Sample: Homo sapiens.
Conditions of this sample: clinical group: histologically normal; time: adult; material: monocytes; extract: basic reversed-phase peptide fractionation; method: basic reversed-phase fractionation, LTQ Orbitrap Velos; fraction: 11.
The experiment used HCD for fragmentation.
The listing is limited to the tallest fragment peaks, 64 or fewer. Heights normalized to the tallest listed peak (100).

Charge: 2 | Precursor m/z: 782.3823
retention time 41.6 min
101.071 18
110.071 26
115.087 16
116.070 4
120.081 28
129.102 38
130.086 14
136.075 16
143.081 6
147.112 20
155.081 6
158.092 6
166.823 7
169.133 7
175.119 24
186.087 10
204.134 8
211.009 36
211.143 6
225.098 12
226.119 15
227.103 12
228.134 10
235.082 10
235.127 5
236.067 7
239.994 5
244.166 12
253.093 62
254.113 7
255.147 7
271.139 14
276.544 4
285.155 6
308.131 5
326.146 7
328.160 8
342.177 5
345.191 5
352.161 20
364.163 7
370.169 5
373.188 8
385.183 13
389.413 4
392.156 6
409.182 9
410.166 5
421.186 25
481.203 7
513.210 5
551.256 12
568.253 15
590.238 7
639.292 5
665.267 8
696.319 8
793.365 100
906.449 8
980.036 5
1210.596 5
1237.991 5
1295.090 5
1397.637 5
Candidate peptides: {"(+43.01)-VQGGTTAIPGAFGC(+57.02)GK": "99%"}
Modifications: carbamylation on the N-terminus and carbamidomethylation on C14; Precursor mass error: -0.7 ppm; From protein: V-type proton ATPase catalytic subunit A (ATP6V1A, P38606); Protein's organism: Homo sapiens; Precursor neutral mass: 1562.750 Da; Order taken from the database: T5-A7
Fragment matches:
y1	147.112
y2	204.134
y3	364.163
y4	421.186
y5	568.253
y6	639.292
y7	696.319
y8	793.365
y9	906.449
b1	143.081
b2	271.139
b3	328.160
b4	385.183
y1-H2O	129.102
y1-NH3	130.086
b2-NH3	254.113
a1	115.087
internal-PGA	226.119
internal-PGAF	373.188
internal-PGAFGC(+57.02)	590.238
imm. Q	101.071
imm. F	120.081